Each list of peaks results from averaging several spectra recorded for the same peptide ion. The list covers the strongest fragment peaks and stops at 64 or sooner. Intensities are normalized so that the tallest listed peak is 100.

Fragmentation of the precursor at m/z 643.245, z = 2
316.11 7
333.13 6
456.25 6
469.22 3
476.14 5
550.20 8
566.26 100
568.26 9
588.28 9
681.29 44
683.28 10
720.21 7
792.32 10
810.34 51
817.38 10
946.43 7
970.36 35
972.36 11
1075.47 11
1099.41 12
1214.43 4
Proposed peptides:
1) ADEC[Carbamidomethyl]EDPYMR (near certain)
Chemical formula: C51H76N14O21S2
Monoisotopic mass: 1284.4751 Da
Fragment ions: [(469.22, "y3 +YMR"), (566.26, "y4 +P"), (681.29, "y5 +D"), (810.34, "y6 +E"), (970.36, "y7 +C[Carbamidomethyl]"), (1099.41, "y8 +E"), (550.20, "y8(2+)"), (1214.43, "y9 +D"), (316.11, "b3 +ADE"), (476.14, "b4 +C[Carbamidomethyl]"), (720.21, "b6 +ED"), (792.32, "y6-H2O")]

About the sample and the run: Biological source: Zea mays. Ion dissociation was performed by CID.